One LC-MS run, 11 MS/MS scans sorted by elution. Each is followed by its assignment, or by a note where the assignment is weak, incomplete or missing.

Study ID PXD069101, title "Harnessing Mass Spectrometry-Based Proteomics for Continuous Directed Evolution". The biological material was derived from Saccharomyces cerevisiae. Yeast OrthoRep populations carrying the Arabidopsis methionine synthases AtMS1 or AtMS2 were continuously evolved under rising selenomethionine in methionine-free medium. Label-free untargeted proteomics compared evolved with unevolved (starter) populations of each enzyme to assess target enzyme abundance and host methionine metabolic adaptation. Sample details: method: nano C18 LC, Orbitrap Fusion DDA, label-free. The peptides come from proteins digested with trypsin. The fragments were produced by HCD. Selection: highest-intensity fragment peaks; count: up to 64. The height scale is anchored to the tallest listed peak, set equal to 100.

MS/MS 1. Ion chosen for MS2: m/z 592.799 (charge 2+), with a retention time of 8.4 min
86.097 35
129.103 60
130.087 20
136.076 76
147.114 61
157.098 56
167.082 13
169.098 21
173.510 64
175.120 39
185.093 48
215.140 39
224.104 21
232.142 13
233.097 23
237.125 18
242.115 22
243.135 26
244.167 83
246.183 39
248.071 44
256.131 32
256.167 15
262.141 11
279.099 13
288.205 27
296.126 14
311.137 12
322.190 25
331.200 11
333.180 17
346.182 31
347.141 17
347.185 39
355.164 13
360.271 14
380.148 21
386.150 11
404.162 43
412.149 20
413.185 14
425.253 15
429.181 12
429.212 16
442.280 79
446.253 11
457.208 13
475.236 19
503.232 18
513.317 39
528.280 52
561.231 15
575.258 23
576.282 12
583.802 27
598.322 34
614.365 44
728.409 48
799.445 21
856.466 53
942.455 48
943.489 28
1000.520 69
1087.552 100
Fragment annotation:
y1 +K 147.114
y2 +P 244.167
y5 +PQE 598.322
y9 942.455
b2 +LE 243.135
y1-H2O 129.103
y1-NH3 130.087
a2 215.140
immonium L/I 86.097
Call: LEGSEAPQEPK (0.75)

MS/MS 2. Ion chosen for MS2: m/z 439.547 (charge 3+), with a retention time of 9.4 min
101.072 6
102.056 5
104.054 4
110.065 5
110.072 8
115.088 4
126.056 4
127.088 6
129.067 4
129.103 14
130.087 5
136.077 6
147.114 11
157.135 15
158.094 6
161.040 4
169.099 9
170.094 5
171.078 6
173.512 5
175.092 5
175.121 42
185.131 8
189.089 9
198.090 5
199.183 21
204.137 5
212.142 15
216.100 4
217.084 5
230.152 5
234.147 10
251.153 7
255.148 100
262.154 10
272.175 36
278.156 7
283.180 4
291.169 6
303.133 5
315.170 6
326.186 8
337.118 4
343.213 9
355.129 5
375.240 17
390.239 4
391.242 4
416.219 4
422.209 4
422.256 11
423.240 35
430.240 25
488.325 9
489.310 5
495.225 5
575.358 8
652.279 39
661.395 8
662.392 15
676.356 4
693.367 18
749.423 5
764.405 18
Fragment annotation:
y1 +K 147.114
y2 +S 234.147
b2 +HL 251.153
b4 +DE 495.225
y1-H2O 129.103
y1-NH3 130.087
immonium E 102.056
immonium M 104.054
immonium H 110.072
Call: HLDEATGEMVSK (0.25)

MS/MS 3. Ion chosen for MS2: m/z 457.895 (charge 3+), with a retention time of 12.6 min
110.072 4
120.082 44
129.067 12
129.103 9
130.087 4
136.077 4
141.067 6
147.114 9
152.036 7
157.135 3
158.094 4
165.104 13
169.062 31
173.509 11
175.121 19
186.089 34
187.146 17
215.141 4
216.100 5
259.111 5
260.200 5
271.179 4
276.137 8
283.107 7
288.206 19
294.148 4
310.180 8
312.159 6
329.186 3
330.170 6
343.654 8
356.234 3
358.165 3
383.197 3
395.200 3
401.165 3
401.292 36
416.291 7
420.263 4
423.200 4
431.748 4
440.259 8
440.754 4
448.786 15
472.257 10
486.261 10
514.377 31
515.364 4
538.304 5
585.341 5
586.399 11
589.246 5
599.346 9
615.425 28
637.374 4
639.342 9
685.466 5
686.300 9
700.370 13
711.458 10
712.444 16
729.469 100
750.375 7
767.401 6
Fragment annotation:
y3 +HNM 401.165
y5 +ST 589.246
y6 +P 686.300
y6²⁺ 343.654
b4 486.261
b5 +L 599.346
immonium H 110.072
Call: KLEDLSPSTHNM (0.80)

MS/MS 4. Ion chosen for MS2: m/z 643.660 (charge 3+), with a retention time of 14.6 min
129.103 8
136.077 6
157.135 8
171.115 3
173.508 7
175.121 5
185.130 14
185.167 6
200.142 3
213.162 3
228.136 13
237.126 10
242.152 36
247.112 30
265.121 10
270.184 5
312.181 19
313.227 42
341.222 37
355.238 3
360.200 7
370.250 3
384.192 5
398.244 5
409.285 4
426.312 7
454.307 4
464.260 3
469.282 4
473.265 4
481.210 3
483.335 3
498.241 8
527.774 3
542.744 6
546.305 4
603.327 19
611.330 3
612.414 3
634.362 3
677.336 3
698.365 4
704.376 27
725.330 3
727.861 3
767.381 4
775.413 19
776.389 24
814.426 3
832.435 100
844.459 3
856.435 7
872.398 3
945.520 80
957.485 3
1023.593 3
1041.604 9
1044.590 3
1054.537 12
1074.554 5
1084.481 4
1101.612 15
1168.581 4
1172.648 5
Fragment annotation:
y1 +R 175.121
y2 +H 312.181
y5 +IAD 611.330
y6 +S 698.365
y8 +GT 856.435
y9 +T 957.485
y10 +P 1054.537
y10²⁺ 527.774
y11 +N 1168.581
y13²⁺ +GQ 677.336
y14²⁺ +T 727.861
y15²⁺ +P 776.389
b2 +YT 265.121
y15-H2O²⁺ 767.381
b2-H2O 247.112
b3-H2O 360.200
a2 237.126
internal PTGQ 384.192
immonium Y 136.077
Call: YTIPTGQNPTGTSIADHR (0.99)
Intensity explained: 23% | Cleavages seen: 12 of 17

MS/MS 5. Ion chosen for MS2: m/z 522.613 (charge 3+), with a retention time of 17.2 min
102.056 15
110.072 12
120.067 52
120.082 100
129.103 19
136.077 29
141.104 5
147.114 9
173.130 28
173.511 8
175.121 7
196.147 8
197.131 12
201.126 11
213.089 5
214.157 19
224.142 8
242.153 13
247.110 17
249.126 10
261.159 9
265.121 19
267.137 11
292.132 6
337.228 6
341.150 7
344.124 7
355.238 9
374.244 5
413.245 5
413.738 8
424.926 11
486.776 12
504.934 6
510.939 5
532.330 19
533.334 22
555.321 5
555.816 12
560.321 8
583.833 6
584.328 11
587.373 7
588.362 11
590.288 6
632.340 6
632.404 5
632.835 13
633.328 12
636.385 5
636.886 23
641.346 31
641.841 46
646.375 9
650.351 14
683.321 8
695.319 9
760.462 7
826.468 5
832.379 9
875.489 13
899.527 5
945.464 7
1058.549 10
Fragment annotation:
y1 +T 120.067
y2 +F 267.137
b2 +QL 242.153
b3 +L 355.238
b12²⁺ 650.351
y1-H2O 102.056
y2-H2O 249.126
b2-H2O 224.142
b3-H2O 337.228
b5-H2O 587.373
b5-NH3 588.362
b7-NH3 826.468
b7-H2O²⁺ 413.245
b7-NH3²⁺ 413.738
b10-H2O²⁺ 555.321
b10-NH3²⁺ 555.816
b11-H2O²⁺ 583.833
b11-NH3²⁺ 584.328
b12-H2O²⁺ 641.346
b12-NH3²⁺ 641.841
a2 214.157
internal GNGD 344.124
immonium H 110.072
immonium F 120.082
Call: QLLLHHTLGNGDFT (0.75)

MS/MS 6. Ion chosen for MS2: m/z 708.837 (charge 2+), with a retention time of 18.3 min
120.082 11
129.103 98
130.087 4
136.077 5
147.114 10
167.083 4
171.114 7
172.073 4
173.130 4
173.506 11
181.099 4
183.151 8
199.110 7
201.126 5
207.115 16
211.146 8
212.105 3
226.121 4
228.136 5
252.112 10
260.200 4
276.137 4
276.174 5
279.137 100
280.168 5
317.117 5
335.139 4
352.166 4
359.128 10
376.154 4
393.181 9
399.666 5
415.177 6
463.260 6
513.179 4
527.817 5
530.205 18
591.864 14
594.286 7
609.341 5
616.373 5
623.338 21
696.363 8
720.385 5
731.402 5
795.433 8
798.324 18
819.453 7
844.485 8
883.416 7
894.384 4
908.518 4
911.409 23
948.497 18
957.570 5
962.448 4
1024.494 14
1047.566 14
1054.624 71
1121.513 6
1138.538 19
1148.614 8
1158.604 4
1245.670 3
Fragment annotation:
y2 +PY 279.137
y3 +N 393.181
b2 +NH 252.112
b3 +Y 415.177
b4 +D 530.205
b7 +PNG 798.324
b7²⁺ 399.666
b8 +I 911.409
b9 +L 1024.494
b10 +N 1138.538
y3-NH3 376.154
b4-NH3 513.179
b8-NH3 894.384
b10-NH3 1121.513
a8 883.416
internal PNGILN 609.341
immonium Y 136.077
Call: NHYDPNGILNPY (0.99)
Intensity explained: 35% | Cleavages seen: 7 of 11

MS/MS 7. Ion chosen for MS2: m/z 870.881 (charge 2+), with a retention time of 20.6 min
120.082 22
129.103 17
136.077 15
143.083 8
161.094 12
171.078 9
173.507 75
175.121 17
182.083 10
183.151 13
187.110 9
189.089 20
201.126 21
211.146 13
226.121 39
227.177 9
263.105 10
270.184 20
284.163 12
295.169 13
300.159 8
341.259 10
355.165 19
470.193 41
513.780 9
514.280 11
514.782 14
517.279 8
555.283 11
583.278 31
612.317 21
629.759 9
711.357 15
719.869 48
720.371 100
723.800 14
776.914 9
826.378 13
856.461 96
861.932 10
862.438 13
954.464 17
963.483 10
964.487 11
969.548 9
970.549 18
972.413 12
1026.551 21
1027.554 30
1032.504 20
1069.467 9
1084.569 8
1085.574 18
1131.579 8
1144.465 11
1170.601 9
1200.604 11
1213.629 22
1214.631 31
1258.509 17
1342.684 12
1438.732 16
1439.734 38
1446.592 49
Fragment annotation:
y1 +Y 182.083
y2 +I 295.169
b2 +ST 189.089
b8 826.378
b11 +GGE 1069.467
b14 +DFD 1446.592
b14²⁺ 723.800
b2-H2O 171.078
a2 161.094
immonium F 120.082
immonium Y 136.077
Call: STNGDTHLGGEDFDIY (0.80)

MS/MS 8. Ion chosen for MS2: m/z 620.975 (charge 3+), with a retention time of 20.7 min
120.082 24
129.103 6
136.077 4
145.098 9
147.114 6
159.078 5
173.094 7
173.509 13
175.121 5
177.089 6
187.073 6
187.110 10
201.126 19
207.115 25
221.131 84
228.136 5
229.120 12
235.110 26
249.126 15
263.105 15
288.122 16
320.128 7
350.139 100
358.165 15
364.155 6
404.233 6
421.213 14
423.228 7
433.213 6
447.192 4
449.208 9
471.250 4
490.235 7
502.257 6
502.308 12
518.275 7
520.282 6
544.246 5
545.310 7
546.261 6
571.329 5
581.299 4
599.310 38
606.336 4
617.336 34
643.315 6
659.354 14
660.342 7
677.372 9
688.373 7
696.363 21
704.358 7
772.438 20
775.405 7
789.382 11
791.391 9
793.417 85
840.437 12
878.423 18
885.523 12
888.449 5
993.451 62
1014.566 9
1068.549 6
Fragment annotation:
y1 +R 175.121
y5 545.310
y6 +D 660.342
y7 +E 789.382
y8 +V 888.449
y6-NH3 643.315
immonium F 120.082
Call: VHACIGGTSFVEDAEGLR (0.85)
Intensity explained: 7% | Cleavages seen: 5 of 17

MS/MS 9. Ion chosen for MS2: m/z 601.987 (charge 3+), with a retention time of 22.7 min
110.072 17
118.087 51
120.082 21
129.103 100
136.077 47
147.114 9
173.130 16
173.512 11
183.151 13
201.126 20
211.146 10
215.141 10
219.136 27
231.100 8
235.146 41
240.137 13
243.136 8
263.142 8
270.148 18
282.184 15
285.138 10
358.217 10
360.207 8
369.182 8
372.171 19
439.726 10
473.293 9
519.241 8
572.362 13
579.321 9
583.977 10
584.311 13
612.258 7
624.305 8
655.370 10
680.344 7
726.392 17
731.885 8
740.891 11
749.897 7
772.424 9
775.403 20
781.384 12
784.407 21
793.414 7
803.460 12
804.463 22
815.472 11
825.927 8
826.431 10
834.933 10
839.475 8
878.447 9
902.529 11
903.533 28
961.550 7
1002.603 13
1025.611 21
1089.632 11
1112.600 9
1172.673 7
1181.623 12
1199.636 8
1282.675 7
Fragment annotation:
y1 +V 118.087
y2 +T 219.136
b14²⁺ 749.897
b15²⁺ +S 793.414
y2-H2O 201.126
b3-H2O 369.182
b5-H2O 579.321
b6-H2O 726.392
b7-H2O 839.475
b14-H2O²⁺ 740.891
b15-H2O²⁺ 784.407
b16-H2O²⁺ 834.933
a2 231.100
immonium H 110.072
immonium F 120.082
Call: EEKPLFLVFHGGSGSTV (0.55)

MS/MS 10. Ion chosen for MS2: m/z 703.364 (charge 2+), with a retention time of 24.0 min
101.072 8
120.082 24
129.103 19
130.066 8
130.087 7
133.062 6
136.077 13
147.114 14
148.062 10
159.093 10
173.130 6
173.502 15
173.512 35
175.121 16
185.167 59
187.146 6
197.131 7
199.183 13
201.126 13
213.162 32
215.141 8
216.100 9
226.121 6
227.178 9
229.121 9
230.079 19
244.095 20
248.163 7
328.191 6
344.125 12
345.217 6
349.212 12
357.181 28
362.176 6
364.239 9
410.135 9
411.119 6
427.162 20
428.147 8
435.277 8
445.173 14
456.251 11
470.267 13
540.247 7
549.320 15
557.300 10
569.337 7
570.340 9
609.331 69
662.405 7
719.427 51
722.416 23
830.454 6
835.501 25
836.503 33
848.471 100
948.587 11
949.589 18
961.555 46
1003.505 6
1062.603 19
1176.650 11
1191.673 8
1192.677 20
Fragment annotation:
y1 +R 175.121
y3 +FI 435.277
y4 +N 549.320
y5 +L 662.405
y6 +G 719.427
y7 +E 848.471
y8 +I 961.555
y9 +T 1062.603
y10 +N 1176.650
b2 +N(+0.98)N 230.079
b3 +N 344.125
b4 +T 445.173
y7-H2O 830.454
b4-H2O 427.162
b4-NH3 428.147
b5-H2O 540.247
immonium F 120.082
Call: N(+0.98)NNTIEGLNFIR (0.50); alternatively NN(+0.98)NTIEGLNFIR (0.50)

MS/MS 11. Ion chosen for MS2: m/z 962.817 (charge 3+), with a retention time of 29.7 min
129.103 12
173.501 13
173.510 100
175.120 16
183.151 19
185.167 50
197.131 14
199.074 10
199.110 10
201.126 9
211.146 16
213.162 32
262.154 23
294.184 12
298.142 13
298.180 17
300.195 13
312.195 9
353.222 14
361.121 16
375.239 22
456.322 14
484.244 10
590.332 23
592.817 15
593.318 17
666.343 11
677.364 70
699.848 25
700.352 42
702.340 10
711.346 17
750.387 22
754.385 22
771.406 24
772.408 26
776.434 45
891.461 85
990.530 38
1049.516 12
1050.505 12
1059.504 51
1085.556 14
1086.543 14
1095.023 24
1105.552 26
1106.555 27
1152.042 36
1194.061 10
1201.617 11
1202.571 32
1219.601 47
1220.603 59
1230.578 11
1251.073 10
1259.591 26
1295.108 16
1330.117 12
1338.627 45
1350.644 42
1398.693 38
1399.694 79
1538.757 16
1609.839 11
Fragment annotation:
y1 +R 175.120
y2 +S 262.154
y3 +L 375.239
y5 +SQ 590.332
y6 +S 677.364
y7 +V 776.434
y8 +D 891.461
b2 +VL 213.162
b3 +S 300.195
b4-H2O 353.222
a2 185.167
Call: VLSANTTAPFSVESVM(+15.99)DDIDVSSQLSR via the M+2 peak (0.90)
Intensity explained: 24% | Cleavages seen: 9 of 26